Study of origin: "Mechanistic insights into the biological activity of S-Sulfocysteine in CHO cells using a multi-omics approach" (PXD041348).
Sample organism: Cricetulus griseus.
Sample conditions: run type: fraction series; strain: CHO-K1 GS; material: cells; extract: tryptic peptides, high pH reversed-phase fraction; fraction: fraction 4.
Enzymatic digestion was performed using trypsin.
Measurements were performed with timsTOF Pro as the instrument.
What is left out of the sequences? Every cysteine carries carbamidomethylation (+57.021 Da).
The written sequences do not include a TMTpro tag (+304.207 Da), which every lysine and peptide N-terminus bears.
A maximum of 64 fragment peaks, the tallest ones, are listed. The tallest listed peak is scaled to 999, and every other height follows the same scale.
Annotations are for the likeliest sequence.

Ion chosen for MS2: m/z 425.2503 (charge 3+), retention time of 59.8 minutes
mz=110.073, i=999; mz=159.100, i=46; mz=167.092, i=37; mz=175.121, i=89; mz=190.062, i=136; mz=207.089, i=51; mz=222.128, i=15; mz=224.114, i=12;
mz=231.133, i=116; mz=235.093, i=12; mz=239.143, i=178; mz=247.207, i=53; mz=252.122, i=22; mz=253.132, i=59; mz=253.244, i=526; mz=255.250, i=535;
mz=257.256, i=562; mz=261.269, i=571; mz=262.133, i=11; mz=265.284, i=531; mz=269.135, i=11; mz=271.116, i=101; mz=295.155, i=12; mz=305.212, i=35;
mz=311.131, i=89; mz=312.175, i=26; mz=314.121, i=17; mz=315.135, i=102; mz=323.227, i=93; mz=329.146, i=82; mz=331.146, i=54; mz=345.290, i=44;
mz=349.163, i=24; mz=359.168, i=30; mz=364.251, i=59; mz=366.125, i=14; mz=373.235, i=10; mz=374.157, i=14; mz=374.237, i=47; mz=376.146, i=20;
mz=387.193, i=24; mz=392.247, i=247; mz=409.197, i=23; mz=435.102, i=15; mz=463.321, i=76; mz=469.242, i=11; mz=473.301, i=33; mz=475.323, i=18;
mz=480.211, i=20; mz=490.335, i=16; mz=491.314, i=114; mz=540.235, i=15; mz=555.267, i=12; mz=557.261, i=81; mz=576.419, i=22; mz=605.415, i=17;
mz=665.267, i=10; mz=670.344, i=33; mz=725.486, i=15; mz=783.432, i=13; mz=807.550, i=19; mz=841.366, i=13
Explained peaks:
110.073 Imm-H
175.121 y1+
295.155 y2-NH3+
305.212 whole tag
312.175 y2+
364.251 a1+
392.247 b1+
409.197 y3-NH3+
463.321 a2+
473.301 b2-H2O+
491.314 b2+
540.235 y4-NH3+
557.261 y4+
670.344 y5+
783.432 y6+
Best hit: SVIIMNHR (near certain, 99%)
Molecular formula: C49[13C]7H97N15[15N]2O14S
Cleavages seen: 6 of 7
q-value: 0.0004
Protein: Lysocardiolipin acyltransferase 1 (Lclat1, G3GW77)
Location: 79-86
Protein's organism: Cricetulus griseus
Measured neutral mass: 1272.729 Da